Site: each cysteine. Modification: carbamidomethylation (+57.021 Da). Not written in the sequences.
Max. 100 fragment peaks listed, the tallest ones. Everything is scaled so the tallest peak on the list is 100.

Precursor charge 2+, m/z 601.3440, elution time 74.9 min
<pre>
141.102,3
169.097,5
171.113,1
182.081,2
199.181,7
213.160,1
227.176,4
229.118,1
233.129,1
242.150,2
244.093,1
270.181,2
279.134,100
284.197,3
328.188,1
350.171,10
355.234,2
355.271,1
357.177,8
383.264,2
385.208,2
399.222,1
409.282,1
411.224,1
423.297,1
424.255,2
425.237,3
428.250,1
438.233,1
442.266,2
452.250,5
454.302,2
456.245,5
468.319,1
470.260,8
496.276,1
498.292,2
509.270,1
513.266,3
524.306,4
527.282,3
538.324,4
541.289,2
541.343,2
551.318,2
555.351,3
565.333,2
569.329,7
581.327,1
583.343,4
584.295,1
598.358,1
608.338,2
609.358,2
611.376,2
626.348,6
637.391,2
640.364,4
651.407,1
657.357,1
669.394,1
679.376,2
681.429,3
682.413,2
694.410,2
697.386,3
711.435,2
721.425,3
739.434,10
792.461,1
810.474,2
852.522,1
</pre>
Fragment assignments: int AP-CO 141.102; int AP 169.097; int LG 171.113; y1 182.081; a2 199.181; int LV 213.160; b2 227.176; int DL 229.118; int LGA 242.150; int GAD 244.093; int LVG 270.181; y2 279.134; b3 284.197; int DLV 328.188; y3 350.171; b4 355.234; int LGAD 357.177; int LVGI 383.264; int DLVG 385.208; int ADLV 399.222; a5 442.266; b5-H2O 452.250; b5 470.260; a6 555.351; b6-H2O 565.333; b6 583.343; b7 682.413; a8 711.435; b8-H2O 721.425; b8 739.434; b9 852.522
Interpretation: LLGADLVGIAPY
Assignment confidence: confident, 99%
Molecular formula: C57H92N12O16; Error: -1.6 ppm; Explained intensity: 70%; Observed mass: 1200.673 Da; Residues the ladder does not order: none

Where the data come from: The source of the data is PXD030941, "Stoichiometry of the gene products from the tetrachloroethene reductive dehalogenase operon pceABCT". Digested with trypsin. Instrument: Orbitrap Exploris 480.